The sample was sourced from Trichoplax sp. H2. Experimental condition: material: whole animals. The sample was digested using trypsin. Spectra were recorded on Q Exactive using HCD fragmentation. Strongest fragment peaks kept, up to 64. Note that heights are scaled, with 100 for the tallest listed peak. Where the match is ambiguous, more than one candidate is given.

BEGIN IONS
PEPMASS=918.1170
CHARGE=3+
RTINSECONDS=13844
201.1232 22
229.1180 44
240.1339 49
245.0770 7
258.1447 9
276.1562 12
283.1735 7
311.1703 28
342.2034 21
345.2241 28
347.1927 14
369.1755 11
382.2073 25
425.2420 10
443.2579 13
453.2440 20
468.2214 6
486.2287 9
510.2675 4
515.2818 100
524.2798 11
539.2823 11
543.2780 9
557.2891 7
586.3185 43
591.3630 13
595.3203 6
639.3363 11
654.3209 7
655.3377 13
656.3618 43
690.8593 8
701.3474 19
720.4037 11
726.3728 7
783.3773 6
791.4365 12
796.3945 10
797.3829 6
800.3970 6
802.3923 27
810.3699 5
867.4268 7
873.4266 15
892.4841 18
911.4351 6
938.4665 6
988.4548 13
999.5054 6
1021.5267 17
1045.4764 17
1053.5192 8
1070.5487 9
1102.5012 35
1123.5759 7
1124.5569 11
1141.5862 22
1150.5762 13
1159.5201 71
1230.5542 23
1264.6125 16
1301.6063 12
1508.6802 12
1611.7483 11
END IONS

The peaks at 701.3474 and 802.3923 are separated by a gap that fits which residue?
gap=101.0449; residue=threonine (T); residue mass=101.0477

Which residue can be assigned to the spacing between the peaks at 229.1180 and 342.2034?
For a gap of 113.0854, the match is leucine or isoleucine (L/I), with residue mass 113.0841.

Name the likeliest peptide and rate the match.
DLITNVGSGAAAAPAAAAAGGGDATDAPAAEK 99%

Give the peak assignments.
201.1232: a2 | 229.1180: b2 | 240.1339: int(AAP) | 258.1447: y5^2+ | 276.1562: y2 | 311.1703: int(AAAP) | 342.2034: b3 | 347.1927: y3 | 369.1755: int(PAAE) | 382.2073: int(PAAAA) | 425.2420: b4-H2O | 453.2440: int(PAAAAA) | 515.2818: y5 | 539.2823: b5-H2O | 557.2891: b5 | 586.3185: y6 | 639.3363: b6-NH3 | 656.3618: b6 | 701.3474: y7 | 783.3773: b8-NH3 | 797.3829: y19-H2O^2+ | 802.3923: y8 | 873.4266: y9 | 911.4351: b10-NH3 | 988.4548: y10 | 999.5054: b11 | 1045.4764: y11 | 1053.5192: b12-NH3 | 1070.5487: b12 | 1102.5012: y12 | 1123.5759: b13-H2O | 1124.5569: b13-NH3 | 1141.5862: b13 | 1159.5201: y13 | 1230.5542: y14 | 1301.6063: y15 | 1611.7483: y19

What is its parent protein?
Large ribosomal subunit protein P1 (TRIADDRAFT_63121, B3S1Z8, Trichoplax adhaerens), residues 58 to 89.

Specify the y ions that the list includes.
y2, y3, y5, y6, y7, y8, y9, y10, y11, y12, y13, y14, y15 and y19.